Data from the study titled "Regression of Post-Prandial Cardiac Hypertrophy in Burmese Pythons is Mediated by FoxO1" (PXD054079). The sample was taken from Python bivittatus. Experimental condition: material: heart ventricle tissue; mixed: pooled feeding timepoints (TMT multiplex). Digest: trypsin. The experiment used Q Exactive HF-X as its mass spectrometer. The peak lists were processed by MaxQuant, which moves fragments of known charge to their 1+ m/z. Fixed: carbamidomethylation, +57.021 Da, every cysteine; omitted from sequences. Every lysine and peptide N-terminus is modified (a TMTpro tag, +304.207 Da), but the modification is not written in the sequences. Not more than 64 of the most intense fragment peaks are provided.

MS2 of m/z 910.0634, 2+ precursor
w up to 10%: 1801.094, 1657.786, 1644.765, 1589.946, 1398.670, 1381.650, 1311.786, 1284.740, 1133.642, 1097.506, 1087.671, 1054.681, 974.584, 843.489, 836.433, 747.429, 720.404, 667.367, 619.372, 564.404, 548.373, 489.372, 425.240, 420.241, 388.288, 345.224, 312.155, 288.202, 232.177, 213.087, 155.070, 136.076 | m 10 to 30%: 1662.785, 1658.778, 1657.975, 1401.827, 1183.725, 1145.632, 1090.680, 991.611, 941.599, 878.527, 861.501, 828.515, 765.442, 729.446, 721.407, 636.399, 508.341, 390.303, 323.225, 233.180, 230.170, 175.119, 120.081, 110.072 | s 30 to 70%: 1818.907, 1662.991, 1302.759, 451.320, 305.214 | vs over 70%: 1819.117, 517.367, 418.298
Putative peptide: IVPN(+0.98)VLLEQGK
Estimated confidence: confident, 98%
Modified residues: deamidation on N4 | Chemical formula: C71[13C]14H145N15[15N]4O23 | Calculated monoisotopic mass: 1818.1112 Da | Mass error: +0.6 ppm | Share of listed intensity explained: 63% | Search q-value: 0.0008 | Source protein: Citrate synthase (CS, A0A9F2Q3X3) | Residues: 386-396 | Protein's organism: Python bivittatus | Measured neutral mass: 1818.112 Da
Peak identities:
- 213.087: internal-PN(+0.98)
- 305.214: intact tag
- 312.155: internal-VPN(+0.98)
- 390.303: a1+
- 418.298: b1+
- 425.240: internal-PN(+0.98)VL
- 451.320: y1+
- 489.372: a2+
- 508.341: y2+
- 517.367: b2+
- 619.372: y3-NH3+
- 636.399: y3+
- 667.367: internal-PN(+0.98)VLLE
- 729.446: b4+
- 747.429: y4-H2O+
- 765.442: y4+
- 828.515: b5+
- 861.501: y5-NH3+
- 878.527: y5+
- 941.599: b6+
- 974.584: y6-NH3+
- 991.611: y6+
- 1054.681: b7+
- 1090.680: y7+
- 1183.725: b8+
- 1284.740: y9-H2O+
- 1302.759: y9+
- 1311.786: b9+
- 1401.827: y10+
- 1819.117: parent+